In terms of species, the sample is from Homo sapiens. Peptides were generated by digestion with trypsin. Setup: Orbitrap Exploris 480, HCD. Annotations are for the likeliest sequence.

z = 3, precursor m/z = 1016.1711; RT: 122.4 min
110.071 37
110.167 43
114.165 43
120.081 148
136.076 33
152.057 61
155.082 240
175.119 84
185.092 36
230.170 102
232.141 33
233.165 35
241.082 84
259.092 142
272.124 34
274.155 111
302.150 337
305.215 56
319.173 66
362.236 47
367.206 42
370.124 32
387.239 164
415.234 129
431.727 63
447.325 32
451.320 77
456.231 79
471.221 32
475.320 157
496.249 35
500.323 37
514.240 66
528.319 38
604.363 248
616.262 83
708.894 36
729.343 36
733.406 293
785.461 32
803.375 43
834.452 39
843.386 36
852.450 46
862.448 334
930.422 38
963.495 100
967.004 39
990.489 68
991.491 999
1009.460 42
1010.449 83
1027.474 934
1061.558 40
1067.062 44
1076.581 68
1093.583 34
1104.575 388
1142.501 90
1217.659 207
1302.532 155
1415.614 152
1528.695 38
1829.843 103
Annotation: 175.119 = y1, 232.141 = y2, 319.173 = y3, 456.231 = y4, 616.262 = y5, 729.343 = y6, 843.386 = y7, 930.422 = y8, 1027.474 = y9, 514.240 = y9++, 1142.501 = y10, 1302.532 = y11, 1415.614 = y12, 1528.695 = y13, 1829.843 = y16, 362.236 = b1, 475.320 = b2, 604.363 = b3, 733.406 = b4, 862.448 = b5, 991.491 = b6, 1104.575 = b7, 1217.659 = b8, 1009.460 = y9-H2O, 1010.449 = y9-NH3, 447.325 = a2, 834.452 = a5, 963.495 = a6, 1076.581 = a7, 155.082 = internal PG, 185.092 = internal PS, 241.082 = internal EE-H2O, 259.092 = internal EE, 302.150 = internal PGF, 415.234 = internal LPGF, 528.319 = internal PGFIL, 110.071 = imm H, 120.081 = imm F, 305.215 = whole tag
Hits:
#1 [+304.2071]-GIEEEEILPGFILC[+57.0215]DPSNLC[+57.0215]HSGR - 99%
Modified residues: a TMTpro tag on the N-terminus, carbamidomethylation on C14 and carbamidomethylation on C20
Formula: C125[13C]7H209N33[15N]2O43S2
Theoretical neutral mass: 3045.4860 Da
Error: +1.8 ppm
Explained intensity: 83%
Bond coverage: 21 of 23
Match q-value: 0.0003
Source protein: Eukaryotic peptide chain release factor GTP-binding subunit ERF3B (GSPT2, Q8IYD1)
Location: 497-520
Species: Homo sapiens
Order taken from the database: P9-F11